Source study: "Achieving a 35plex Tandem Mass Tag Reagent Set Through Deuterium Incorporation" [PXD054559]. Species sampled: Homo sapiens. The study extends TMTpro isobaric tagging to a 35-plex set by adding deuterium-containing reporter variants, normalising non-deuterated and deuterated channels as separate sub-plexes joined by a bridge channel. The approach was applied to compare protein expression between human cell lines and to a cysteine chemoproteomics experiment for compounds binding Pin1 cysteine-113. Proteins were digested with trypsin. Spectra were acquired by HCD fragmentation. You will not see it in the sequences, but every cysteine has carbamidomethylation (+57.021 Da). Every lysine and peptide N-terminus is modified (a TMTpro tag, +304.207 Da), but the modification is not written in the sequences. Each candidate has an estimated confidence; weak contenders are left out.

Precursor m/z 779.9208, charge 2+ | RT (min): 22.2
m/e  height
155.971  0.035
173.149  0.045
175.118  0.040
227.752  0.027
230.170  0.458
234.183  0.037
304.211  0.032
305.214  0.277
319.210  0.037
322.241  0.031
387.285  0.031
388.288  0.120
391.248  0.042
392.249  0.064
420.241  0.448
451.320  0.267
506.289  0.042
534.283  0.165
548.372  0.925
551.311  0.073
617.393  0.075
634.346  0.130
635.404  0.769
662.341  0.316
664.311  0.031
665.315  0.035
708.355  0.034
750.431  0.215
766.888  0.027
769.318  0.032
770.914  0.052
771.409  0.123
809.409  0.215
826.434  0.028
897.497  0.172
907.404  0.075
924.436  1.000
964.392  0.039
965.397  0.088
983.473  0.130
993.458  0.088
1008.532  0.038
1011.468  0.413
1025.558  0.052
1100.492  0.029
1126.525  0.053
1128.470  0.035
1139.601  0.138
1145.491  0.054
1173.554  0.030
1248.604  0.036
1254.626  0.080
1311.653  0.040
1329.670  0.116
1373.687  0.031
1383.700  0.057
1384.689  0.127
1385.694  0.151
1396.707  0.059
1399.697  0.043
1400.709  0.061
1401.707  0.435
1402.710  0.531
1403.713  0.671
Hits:
#1 DNQFDSPK (high)
Precursor error: -0.9 ppm | Bond coverage: 7 of 7 | Protein: Insulin receptor substrate 4 (IRS4, O14654) | Location: 1247-1254
Marked peaks: 451.320 = y1 | 548.372 = y2 | 635.404 = y3 | 750.431 = y4 | 897.497 = y5 | 1025.558 = y6 | 1139.601 = y7 | 420.241 = b1 | 534.283 = b2 | 662.341 = b3 | 809.409 = b4 | 924.436 = b5 | 1011.468 = b6 | 617.393 = y3-18 | 1008.532 = y6-17 | 907.404 = b5-17 | 993.458 = b6-18 | 392.249 = a1 | 506.289 = a2 | 634.346 = a3 | 983.473 = a6 | 770.914 = parent-18(2+) | 771.409 = parent-17(2+) | 305.214 = tag ion